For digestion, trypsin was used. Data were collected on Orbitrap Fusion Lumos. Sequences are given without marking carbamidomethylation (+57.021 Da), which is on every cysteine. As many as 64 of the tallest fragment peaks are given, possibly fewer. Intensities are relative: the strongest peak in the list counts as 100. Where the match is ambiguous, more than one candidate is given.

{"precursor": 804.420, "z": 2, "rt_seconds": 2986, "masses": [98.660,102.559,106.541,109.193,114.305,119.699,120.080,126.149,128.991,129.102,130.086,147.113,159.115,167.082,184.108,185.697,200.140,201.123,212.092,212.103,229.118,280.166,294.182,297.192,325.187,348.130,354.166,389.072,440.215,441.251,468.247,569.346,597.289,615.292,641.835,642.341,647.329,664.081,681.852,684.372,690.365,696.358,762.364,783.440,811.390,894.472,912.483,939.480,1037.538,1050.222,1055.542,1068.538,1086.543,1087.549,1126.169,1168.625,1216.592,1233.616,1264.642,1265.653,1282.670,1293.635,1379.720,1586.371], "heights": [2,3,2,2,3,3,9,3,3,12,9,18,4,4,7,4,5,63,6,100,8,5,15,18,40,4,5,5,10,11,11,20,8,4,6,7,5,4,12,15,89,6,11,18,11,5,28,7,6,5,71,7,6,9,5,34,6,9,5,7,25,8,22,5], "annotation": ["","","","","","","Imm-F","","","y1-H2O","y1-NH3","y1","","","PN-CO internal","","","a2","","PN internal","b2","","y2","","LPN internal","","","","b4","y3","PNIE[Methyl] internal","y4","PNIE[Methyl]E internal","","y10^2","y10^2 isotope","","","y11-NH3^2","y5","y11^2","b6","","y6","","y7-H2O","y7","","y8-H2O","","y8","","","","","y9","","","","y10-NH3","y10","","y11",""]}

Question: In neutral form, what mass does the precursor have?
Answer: Taking the proton mass 1.00728 off the m/z and then multiplying by 2 gives 1606.825 Da.

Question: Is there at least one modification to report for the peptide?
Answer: Yes, this peptide carries methylation on E6.

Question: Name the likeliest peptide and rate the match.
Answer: DLPNIE[Methyl]EVDKFFK (0.90)

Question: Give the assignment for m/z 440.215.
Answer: At m/z 440.215 the ion is b4, which denotes the first 4 residues (DLPN), charge 1+.

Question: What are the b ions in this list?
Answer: b2, b4 and b6.